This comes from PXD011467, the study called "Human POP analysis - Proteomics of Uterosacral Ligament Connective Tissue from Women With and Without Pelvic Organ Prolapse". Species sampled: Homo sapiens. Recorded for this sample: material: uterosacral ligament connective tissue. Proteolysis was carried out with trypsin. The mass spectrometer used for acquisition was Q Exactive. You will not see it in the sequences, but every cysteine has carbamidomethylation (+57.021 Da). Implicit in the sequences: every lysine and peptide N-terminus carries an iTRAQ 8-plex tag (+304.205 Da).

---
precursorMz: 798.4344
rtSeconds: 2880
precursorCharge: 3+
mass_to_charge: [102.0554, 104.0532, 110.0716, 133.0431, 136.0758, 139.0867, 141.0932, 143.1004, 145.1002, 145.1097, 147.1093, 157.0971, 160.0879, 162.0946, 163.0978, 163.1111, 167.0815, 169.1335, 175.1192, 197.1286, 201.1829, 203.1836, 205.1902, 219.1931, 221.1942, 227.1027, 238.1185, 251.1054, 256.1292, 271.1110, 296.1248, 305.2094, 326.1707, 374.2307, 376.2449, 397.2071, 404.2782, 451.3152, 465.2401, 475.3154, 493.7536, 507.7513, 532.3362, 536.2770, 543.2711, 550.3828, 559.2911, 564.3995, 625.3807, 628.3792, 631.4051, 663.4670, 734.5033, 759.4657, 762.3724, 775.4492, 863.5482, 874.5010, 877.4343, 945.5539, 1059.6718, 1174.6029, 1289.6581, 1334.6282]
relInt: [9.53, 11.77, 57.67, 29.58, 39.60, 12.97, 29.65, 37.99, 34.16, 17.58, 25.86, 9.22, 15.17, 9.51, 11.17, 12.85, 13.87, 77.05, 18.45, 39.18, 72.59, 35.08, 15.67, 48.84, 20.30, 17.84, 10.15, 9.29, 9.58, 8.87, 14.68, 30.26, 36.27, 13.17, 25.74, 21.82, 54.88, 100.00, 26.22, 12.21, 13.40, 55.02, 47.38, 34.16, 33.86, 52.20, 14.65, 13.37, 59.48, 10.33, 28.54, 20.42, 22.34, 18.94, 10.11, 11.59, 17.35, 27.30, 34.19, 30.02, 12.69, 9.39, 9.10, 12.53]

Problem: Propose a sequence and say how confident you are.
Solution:
1) VQVQDNEGCPVEALVK - very high

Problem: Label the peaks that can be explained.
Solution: 102.0554 -> imm(E); 133.0431 -> imm(C(cam)); 305.2094 -> cleaved tag; 326.1707 -> internal PVE; 397.2071 -> internal PVEA; 404.2782 -> b1; 451.3152 -> y1; 532.3362 -> b2; 550.3828 -> y2; 631.4051 -> b3; 663.4670 -> y3; 734.5033 -> y4; 759.4657 -> b4; 863.5482 -> y5; 874.5010 -> b5; 1059.6718 -> y7; 1174.6029 -> b8; 1334.6282 -> b9